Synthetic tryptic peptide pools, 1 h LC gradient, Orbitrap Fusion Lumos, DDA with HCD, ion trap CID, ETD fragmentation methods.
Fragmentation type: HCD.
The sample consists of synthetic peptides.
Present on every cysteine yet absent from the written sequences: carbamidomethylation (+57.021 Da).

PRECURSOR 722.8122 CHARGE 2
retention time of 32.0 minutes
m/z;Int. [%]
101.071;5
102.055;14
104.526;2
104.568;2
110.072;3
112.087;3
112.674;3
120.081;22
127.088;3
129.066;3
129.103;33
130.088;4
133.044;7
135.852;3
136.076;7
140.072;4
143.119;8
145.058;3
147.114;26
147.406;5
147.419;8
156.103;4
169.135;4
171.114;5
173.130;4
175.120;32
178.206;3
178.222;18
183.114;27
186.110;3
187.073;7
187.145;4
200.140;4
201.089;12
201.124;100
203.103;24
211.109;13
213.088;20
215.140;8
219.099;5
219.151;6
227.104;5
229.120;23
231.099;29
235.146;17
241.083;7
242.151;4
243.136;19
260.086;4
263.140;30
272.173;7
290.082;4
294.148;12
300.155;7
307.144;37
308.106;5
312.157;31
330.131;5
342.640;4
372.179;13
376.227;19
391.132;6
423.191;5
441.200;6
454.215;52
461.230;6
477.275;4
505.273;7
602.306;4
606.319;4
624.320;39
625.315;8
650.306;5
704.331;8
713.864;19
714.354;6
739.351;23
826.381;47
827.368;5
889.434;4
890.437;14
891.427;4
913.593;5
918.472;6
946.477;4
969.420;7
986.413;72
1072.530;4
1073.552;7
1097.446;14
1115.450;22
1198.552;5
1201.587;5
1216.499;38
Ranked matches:
  EVTECSDGLFCK - 0.99
Formula: C59H93N15O23S2; Calculated mass: 1443.6010 Da; Mass error: +6.1 ppm; Intensity explained: 60%; Bonds covered: 9 of 11; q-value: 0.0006; Termini: one end was not made by the enzyme; Stretches of unproven order: E1-V2, G8-L9
Marked peaks: 147.114 = y1, 307.144 = y2, 454.215 = y3, 624.320 = y5, 739.351 = y6, 826.381 = y7, 986.413 = y8, 1115.450 = y9, 1216.499 = y10, 229.120 = b2, 129.103 = y1-H2O, 130.088 = y1-NH3, 1097.446 = y9-H2O, 211.109 = b2-H2O, 312.157 = b3-H2O, 441.200 = b4-H2O, 102.055 = a1, 201.124 = a2, 143.119 = int(GL-CO), 171.114 = int(GL), 203.103 = int(TE-CO), 213.088 = int(TE-H2O), 231.099 = int(TE), 260.086 = int(SDG), 290.082 = int(EC), 308.106 = int(FC), 391.132 = int(TEC), 120.081 = immonium F, 133.044 = immonium C(cam), 625.315 = y5 iso1